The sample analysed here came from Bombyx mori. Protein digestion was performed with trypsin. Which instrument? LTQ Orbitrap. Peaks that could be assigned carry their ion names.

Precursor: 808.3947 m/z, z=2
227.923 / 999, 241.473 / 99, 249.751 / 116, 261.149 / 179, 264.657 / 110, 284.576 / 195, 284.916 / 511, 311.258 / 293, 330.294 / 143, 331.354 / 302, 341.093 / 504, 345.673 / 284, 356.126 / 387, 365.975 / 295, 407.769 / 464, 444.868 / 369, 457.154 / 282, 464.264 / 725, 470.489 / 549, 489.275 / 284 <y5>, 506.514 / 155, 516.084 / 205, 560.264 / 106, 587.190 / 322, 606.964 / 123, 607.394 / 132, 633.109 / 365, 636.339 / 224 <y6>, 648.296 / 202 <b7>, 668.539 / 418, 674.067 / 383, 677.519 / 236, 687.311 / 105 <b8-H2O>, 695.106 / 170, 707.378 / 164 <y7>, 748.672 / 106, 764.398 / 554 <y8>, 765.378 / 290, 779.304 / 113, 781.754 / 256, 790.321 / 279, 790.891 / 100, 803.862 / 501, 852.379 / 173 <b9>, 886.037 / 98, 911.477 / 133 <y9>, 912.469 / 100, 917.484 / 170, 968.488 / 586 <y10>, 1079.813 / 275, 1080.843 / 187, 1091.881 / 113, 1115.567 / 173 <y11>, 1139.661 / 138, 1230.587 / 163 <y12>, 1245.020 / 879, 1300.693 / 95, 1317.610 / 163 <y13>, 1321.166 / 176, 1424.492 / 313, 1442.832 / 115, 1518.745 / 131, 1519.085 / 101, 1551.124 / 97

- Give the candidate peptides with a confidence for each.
  GAGLSDFGFGAFSGLGR (very high, 99%)